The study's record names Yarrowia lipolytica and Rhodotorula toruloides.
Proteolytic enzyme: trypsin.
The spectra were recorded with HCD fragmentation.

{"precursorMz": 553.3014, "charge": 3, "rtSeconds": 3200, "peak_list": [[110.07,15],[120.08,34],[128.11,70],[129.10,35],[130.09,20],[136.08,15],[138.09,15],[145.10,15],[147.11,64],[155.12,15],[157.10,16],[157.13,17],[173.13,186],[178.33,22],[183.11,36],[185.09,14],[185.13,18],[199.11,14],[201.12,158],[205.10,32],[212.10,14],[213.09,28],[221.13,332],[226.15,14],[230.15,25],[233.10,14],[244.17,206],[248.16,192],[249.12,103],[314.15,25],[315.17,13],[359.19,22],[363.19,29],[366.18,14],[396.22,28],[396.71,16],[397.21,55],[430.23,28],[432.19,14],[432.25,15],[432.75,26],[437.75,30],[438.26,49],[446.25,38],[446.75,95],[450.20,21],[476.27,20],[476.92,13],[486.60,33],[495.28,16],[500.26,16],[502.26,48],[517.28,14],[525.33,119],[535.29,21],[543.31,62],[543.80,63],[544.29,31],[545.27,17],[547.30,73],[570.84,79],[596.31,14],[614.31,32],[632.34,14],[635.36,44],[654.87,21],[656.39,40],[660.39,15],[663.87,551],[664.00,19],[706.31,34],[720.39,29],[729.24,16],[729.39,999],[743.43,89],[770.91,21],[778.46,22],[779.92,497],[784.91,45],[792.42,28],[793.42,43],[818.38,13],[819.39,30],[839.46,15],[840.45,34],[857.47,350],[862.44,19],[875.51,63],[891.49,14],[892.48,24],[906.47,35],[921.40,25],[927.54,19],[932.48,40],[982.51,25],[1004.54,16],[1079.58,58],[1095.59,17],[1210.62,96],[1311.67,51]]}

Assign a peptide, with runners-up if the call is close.
VTMGEGRPVAIALDTK, almost certain, 99%

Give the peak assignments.
129.10 [y1-H2O] | 130.09 [y1-NH3] | 147.11 [y1] | 157.13 [int. AI-CO] | 173.13 [a2] | 183.11 [b2-H2O] | 185.13 [int. AI] | 201.12 [b2] | 205.10 [int. TM-CO] | 230.15 [y2-H2O] | 233.10 [int. TM] | 248.16 [y2] | 314.15 [b3-H2O] | 363.19 [y3] | 366.18 [b7^2] | 476.27 [y4] | 486.60 [y14^3] | 570.84 [y11^2] | 635.36 [y12^2] | 654.87 [y13-H2O^2] | 660.39 [y6] | 663.87 [y13^2] | 720.39 [y14-H2O^2] | 729.39 [y14^2] | 770.91 [y15-H2O^2] | 779.92 [y15^2] | 927.54 [y9]